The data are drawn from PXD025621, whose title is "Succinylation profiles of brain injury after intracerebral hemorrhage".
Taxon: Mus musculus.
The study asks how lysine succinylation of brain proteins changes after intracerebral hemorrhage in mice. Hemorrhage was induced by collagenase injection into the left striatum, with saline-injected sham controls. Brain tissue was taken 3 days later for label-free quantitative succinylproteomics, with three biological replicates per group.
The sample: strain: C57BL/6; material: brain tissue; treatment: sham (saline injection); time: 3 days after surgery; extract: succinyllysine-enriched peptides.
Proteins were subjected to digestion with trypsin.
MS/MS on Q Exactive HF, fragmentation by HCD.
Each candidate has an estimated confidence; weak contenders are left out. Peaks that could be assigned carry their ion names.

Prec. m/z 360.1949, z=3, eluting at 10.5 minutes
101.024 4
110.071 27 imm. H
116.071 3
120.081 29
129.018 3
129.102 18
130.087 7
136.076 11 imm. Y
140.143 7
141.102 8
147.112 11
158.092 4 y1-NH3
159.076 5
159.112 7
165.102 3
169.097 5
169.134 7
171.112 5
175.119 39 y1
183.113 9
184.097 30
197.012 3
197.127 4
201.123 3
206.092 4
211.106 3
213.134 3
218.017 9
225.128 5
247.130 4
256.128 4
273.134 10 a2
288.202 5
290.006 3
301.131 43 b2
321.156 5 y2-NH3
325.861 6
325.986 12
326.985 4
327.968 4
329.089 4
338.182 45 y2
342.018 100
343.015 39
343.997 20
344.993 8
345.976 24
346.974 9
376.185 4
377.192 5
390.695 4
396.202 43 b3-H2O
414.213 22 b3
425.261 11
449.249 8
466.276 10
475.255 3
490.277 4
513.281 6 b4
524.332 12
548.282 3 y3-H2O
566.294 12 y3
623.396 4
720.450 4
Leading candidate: HYLVK(+100.02)YR (confident)
Modified residues: succinylation on K5
Elemental formula: C51H75N13O13
Calculated mass: 1077.5607 Da
Error: +2.0 ppm
Intensity explained: 34%
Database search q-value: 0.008
Measured neutral mass: 1077.563 Da
Stretches of unproven order: H1-Y2